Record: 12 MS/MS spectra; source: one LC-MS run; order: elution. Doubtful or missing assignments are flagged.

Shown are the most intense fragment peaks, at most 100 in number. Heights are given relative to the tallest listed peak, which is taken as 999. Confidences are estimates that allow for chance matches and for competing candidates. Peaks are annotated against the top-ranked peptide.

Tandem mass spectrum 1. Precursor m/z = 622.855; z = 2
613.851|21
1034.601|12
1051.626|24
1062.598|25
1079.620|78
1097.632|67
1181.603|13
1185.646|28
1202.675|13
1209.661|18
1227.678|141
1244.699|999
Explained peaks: 1079.620 is b9, 1062.598 is b9-17, 1051.626 is a9, 613.851 is precursor-18^2, 1244.699 is precursor
Candidate: RPRKLGFSHF
Est. probability: 60%

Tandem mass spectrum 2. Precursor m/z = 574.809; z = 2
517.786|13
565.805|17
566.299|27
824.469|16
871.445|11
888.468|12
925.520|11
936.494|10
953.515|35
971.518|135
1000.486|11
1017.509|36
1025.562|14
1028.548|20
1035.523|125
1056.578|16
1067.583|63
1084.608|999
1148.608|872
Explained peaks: 888.468 is b7, 1017.509 is b8, 824.469 is b7-64, 871.445 is b7-17, 953.515 is b8-64, 1000.486 is b8-17, 565.805 is precursor-18^2, 566.299 is precursor-17^2, 1148.608 is precursor
Candidate: RVRM(ox)ISEEL
Est. probability: 75%

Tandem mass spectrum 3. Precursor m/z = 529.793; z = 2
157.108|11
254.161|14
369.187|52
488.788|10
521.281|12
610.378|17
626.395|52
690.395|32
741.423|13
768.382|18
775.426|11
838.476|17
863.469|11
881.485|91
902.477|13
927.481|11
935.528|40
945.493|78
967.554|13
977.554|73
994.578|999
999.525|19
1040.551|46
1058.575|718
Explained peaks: 690.395 is y6, 902.477 is y8, 254.161 is b2, 369.187 is b3, 927.481 is b8, 626.395 is y6-64, 741.423 is y7-64, 838.476 is y8-64, 768.382 is b6-17, 521.281 is precursor-17^2, 1058.575 is precursor
Candidate: RPDLRM(ox)AAI
Est. probability: 90%
Order taken from the database: L4-A8

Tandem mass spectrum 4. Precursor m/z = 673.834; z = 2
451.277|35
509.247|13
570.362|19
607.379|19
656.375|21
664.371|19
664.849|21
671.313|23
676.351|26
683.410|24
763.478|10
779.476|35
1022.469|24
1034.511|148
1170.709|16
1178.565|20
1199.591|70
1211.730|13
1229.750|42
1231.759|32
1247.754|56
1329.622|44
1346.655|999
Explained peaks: 671.313 is y5, 1022.469 is y8, 1178.565 is y9, 676.351 is b6, 1034.511 is b9, 509.247 is b9-17^2, 1346.655 is precursor
Candidate: APRHVDRSDFF
Est. probability: 90%
Order taken from the database: A1-P2, H4-D6, R7-D9

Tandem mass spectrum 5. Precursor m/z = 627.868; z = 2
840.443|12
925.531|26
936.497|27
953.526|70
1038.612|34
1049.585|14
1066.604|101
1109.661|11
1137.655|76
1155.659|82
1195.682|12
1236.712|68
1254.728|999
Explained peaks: 840.443 is b8, 953.526 is b9, 1066.604 is b10, 1137.655 is b11, 936.497 is b9-17, 1049.585 is b10-17, 925.531 is a9, 1038.612 is a10, 1109.661 is a11, 1254.728 is precursor
Candidate: RPRGNTASLIAV
Est. probability: 90%
Order taken from the database: R1-S8

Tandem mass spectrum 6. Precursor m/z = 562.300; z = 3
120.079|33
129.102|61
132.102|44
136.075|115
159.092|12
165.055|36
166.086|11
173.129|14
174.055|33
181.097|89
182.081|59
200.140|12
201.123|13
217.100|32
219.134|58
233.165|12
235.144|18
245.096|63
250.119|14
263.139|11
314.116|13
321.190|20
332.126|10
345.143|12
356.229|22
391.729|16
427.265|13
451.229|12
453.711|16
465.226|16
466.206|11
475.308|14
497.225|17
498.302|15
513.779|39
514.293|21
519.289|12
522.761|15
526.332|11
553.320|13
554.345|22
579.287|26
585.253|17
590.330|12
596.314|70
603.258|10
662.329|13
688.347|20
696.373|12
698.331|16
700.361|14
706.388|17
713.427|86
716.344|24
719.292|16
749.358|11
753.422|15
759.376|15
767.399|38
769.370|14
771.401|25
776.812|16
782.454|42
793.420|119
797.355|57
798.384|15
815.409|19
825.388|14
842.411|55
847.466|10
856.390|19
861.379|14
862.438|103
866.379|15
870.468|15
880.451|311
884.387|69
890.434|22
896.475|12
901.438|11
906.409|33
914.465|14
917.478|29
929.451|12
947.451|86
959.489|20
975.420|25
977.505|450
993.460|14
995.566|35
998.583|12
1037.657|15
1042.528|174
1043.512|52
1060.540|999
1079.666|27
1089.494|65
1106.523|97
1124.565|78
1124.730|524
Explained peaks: 182.081 is y1, 345.143 is y2, 700.361 is y6, 771.401 is y7, 870.468 is y8, 603.258 is b5, 716.344 is b6, 815.409 is b7, 914.465 is b8, 585.253 is b5-18, 698.331 is b6-18, 798.384 is b7-17, 896.475 is b8-18, 688.347 is a6, 136.075 is imm(Y)
Candidate: EDTKELVVAKAGVYY
Est. probability: 90%
Order taken from the database: E1-E5, K10-V13

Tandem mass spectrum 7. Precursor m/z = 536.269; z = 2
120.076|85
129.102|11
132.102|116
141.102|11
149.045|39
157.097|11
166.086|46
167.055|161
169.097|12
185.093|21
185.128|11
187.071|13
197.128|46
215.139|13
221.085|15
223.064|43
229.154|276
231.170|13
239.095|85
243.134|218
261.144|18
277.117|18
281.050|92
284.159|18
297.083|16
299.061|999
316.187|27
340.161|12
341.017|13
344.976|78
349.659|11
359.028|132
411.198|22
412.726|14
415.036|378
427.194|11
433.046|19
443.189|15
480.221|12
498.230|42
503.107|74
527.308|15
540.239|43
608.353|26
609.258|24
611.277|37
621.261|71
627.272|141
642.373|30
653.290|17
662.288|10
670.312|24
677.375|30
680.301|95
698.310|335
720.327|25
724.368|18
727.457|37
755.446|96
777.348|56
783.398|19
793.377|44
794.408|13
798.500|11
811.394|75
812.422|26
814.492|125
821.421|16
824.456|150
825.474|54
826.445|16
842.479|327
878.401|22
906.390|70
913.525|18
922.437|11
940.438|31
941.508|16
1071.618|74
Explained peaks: 132.102 is y1, 261.144 is y2, 185.093 is b2, 427.194 is b6, 498.230 is b7, 627.272 is b8, 698.310 is b9, 811.394 is b10, 940.438 is b11, 243.134 is y2-18, 480.221 is b7-18, 609.258 is b8-18, 680.301 is b9-18, 793.377 is b10-18, 157.097 is a2, 670.312 is a9, 783.398 is a10, 340.161 is int. PAGGG, 411.198 is int. PAGGGA
Candidate: SPAGGGAEALEL
Est. probability: 99%
Order taken from the database: S1-P2, A3-G6

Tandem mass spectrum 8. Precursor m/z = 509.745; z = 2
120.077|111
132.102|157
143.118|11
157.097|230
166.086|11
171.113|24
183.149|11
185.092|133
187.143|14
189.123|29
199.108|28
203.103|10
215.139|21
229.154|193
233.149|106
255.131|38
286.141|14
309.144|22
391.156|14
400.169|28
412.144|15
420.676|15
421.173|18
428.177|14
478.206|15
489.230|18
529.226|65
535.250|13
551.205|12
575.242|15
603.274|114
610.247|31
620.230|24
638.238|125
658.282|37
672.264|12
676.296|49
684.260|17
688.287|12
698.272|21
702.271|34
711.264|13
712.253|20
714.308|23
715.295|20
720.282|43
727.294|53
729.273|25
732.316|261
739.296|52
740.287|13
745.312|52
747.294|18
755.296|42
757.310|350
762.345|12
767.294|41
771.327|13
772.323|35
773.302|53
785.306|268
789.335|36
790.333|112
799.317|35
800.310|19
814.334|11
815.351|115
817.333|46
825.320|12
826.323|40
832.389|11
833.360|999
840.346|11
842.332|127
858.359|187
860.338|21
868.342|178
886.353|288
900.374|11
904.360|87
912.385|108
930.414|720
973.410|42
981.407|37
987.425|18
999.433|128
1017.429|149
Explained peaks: 132.102 is y1, 229.154 is y2, 199.108 is b2, 529.226 is b5, 676.296 is b6, 790.333 is b7, 658.282 is b6-18, 772.323 is b7-18, 773.302 is b7-17, 171.113 is a2, 762.345 is a7
Candidate: TPNSEFNPL
Est. probability: 85%
Order taken from the database: T1-P2, N3-E5

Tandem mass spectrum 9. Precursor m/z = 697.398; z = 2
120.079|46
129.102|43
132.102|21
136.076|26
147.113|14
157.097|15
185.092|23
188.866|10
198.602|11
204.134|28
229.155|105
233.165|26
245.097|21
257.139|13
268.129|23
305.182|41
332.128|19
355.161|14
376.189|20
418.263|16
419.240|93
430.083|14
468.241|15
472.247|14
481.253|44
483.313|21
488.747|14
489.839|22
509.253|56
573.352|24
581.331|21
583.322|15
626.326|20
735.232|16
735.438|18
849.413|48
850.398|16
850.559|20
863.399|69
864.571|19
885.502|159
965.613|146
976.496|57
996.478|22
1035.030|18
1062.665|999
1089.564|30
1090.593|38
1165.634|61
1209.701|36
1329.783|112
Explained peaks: no assignments
Candidate: not identified

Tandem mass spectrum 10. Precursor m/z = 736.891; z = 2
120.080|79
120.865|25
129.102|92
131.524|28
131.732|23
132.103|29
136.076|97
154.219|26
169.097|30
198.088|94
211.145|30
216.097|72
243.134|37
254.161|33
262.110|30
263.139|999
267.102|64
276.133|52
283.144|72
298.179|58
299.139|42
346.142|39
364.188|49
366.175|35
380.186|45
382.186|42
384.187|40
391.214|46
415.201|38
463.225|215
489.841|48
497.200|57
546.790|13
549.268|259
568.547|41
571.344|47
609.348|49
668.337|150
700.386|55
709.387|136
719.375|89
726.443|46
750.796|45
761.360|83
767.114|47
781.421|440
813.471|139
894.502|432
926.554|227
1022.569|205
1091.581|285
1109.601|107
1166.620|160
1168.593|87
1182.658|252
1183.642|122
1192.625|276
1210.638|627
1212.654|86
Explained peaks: 263.139 is y2, 364.188 is y3, 254.161 is b2, 668.337 is b6, 781.421 is b7, 391.214 is b7^2, 894.502 is b8, 1022.569 is b9, 1109.601 is b10, 1210.638 is b11, 1091.581 is b10-18, 546.790 is b10-17^2, 1192.625 is b11-18, 169.097 is int. PA, 198.088 is int. QS-18, 216.097 is int. QS, 120.080 is imm(F)
Candidate: RPADLDLIQSTPF
Est. probability: 98%
Order taken from the database: R1-P2, A3-D6, P12-F13

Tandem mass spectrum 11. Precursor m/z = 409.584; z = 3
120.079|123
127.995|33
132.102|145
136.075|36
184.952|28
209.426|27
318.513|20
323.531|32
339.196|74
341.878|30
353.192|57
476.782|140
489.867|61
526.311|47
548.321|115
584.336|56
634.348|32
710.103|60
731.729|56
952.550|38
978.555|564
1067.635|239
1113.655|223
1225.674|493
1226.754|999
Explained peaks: no assignments
Candidate: no confident match

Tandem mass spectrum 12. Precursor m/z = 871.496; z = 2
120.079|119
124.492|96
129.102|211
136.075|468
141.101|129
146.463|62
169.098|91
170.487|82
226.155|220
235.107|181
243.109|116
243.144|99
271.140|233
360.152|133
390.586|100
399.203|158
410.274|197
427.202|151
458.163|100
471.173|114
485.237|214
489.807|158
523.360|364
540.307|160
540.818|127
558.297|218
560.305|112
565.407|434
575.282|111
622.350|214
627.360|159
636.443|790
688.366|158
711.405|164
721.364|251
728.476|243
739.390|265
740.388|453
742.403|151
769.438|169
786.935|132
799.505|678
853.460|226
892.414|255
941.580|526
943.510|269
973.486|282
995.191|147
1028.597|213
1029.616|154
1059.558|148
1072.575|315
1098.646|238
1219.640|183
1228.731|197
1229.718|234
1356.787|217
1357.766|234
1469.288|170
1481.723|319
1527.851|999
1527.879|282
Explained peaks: no assignments
Candidate: no reliable match

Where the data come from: The analysed material came from Homo sapiens. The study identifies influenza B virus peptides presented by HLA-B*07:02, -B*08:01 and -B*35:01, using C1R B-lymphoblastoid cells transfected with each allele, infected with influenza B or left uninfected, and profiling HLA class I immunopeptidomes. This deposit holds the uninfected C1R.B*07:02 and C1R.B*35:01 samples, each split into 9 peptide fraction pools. The sample: strain: C1R.B*07:02; material: B-lymphoblastoid cells; genotype: transfected with HLA-B*07:02; treatment: uninfected; extract: HLA class I peptides immunopurified with W6/32 antibody; fraction: pool 7. Take into account that no protease digestion was applied to these peptides. The mass spectrometer was Q Exactive.